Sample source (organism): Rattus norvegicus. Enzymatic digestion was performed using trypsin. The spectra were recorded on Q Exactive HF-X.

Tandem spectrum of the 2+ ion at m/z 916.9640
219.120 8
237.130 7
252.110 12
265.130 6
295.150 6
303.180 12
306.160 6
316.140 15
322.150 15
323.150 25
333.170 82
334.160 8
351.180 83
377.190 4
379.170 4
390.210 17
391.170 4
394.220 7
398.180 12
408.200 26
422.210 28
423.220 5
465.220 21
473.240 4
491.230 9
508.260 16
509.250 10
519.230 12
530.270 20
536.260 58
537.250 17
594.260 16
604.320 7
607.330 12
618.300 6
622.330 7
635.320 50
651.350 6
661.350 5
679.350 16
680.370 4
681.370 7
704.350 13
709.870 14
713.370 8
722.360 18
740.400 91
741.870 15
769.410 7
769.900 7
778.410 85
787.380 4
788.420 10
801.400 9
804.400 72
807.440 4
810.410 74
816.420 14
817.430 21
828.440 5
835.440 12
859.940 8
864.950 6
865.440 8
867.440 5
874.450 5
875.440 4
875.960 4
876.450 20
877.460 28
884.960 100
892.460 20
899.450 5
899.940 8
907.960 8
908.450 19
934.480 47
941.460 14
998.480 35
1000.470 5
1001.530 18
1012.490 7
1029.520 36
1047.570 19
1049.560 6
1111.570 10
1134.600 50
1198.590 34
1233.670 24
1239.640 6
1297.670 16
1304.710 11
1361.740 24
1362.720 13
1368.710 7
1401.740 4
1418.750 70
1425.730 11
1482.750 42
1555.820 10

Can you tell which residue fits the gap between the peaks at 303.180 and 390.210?
gap=87.030; residue=serine (S); residue mass=87.032

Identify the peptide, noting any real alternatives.
NVHGGAVSLGHPIGM[Oxidation]SGAR - 95%

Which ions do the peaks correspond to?
252.110: internal HGG | 303.180: y3 | 333.170: b3-H2O | 351.180: b3 | 390.210: y4 | 391.170: b4-NH3 | 408.200: b4 | 465.220: b5 | 491.230: y10-NH3++ | 508.260: a6 | 519.230: b6-NH3 | 530.270: y6-CH4SO | 536.260: b6 | 537.250: y5 | 594.260: y6 | 607.330: a7 | 618.300: b7-NH3 | 635.320: b7 | 681.370: y15-CH4SO++ | 704.350: b8-H2O | 713.370: y15++ | 722.360: b8 | 741.870: y16++ | 778.410: y17-CH4SO++ | 787.380: y8-NH3 | 801.400: y17-H2O++ | 804.400: y8 | 810.410: y17++ | 817.430: b9-H2O | 835.440: b9 | 859.940: y18++ | 874.450: b10-H2O | 875.440: b10-NH3 | 877.460: y9-CH4SO | 884.960: parent-CH4SO++ | 892.460: b10 | 907.960: parent-H2O++ | 908.450: parent-NH3++ | 934.480: y10-CH4SO | 941.460: y9 | 998.480: y10 | 1001.530: a11 | 1012.490: b11-NH3 | 1029.520: b11 | 1047.570: y11-CH4SO | 1111.570: y11 | 1134.600: y12-CH4SO | 1198.590: y12 | 1233.670: y13-CH4SO | 1239.640: b13 | 1297.670: y13 | 1304.710: y14-CH4SO | 1368.710: y14 | 1418.750: y16-CH4SO | 1425.730: y15 | 1482.750: y16 | 1555.820: y17-CH4SO

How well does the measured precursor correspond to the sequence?
Calculated m/z: 916.9629; error: +1.3 ppm.

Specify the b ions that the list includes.
b3, b4, b5, b6, b7, b8, b9, b10, b11 and b13.

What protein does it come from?
Acetyl-CoA acetyltransferase, mitochondrial (Acat1, P17764), residues 372 to 390.

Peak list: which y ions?
y3, y4, y5, y6, y8, y9, y10, y11, y12, y13, y14, y15, y16, y17 and y18.